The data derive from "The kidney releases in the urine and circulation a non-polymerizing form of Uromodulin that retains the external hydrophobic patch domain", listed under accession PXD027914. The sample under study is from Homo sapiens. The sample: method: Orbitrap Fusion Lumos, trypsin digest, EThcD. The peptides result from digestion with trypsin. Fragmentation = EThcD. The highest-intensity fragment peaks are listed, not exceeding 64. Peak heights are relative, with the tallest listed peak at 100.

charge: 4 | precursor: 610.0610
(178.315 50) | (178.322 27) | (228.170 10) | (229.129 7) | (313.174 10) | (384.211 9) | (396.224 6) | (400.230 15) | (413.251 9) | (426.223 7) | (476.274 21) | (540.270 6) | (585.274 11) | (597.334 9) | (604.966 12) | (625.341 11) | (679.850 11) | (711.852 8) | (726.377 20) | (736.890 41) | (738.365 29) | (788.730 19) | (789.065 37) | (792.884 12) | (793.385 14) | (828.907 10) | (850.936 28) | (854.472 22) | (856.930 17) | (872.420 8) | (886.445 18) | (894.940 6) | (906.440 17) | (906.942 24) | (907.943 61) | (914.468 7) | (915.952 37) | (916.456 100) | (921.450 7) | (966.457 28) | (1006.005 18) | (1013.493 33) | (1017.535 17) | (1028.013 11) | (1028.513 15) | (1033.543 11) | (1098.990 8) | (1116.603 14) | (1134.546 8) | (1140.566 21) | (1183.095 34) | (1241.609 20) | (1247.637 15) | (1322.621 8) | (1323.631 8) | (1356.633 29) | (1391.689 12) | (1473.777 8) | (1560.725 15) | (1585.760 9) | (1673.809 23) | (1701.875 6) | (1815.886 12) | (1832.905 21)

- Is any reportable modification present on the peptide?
  Nope.

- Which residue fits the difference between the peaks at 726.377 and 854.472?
  The spacing of 128.095 matches lysine (K), whose residue mass is 128.095.

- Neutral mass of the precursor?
  Evaluating 4 × (m/z − 1.00728) gives 2436.215 Da.

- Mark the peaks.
  y4 (400.230), y6 (625.341), y8^2 (426.223), y10^2 (540.270), z3 (313.174), z4 (384.211), z7 (738.365), z9 (966.457), z11 (1134.546), z13 (1322.621), z15^2 (792.884), z16^2 (856.930), z17^2 (921.450), z19^2 (1013.493), z22^3 (788.730), b4 (396.224), b13^2 (679.850), b17^2 (906.942), c4 (413.251), c6 (597.334), c7 (726.377), c8 (854.472), c9 (1017.535), c10 (1116.603), c14^2 (736.890), c16^2 (850.936), c19^2 (1028.013), c22^2 (1140.566), z13+H (1323.631), z15+H (1585.760), z22^3+i (789.065), z15^2+i (793.385), c19^2+i (1028.513)

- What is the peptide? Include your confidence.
  GQPLSPEKYVTSAPMPEPQAPGR
Match confidence: 99%

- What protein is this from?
  Immunoglobulin heavy constant mu (IGHM, P01871), residues 369 to 391.